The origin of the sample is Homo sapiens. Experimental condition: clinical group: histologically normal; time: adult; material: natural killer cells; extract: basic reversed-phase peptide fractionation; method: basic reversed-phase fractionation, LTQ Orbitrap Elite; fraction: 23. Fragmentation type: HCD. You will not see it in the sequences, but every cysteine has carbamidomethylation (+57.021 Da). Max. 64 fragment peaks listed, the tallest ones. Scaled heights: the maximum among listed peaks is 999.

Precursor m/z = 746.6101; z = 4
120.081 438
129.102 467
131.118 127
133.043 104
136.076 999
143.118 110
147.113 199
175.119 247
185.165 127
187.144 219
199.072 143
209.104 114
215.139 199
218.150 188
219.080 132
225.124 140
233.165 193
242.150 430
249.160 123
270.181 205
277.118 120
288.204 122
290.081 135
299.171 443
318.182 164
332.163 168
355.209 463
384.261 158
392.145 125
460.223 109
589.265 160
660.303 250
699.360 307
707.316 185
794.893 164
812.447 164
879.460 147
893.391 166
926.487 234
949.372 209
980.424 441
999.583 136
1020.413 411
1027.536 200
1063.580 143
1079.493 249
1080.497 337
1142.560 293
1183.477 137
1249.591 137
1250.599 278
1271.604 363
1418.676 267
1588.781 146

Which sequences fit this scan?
{"M[Oxidation]ALQEACEAYLVGLFEDTNLCAIHAK": "firm"}

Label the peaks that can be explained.
y1 147.113; y2 218.150; y3 355.209; y6 699.360; y7 812.447; y8 926.487; y9 1027.536; y10 1142.560; y11 1271.604; y12 1418.676; y14 1588.781; y14(2+) 794.893; b2 219.080; b3 332.163; b4 460.223; b5 589.265; b6 660.303; b8 949.372; b9 1020.413; b10 1183.477; y1-H2O 129.102; internal HA 209.104; internal LQ 242.150; internal LVG 270.181; internal FE 277.118; internal CE 290.081; internal GLF 318.182; internal FED 392.145; F immonium 120.081; C(cam) immonium 133.043; Y immonium 136.076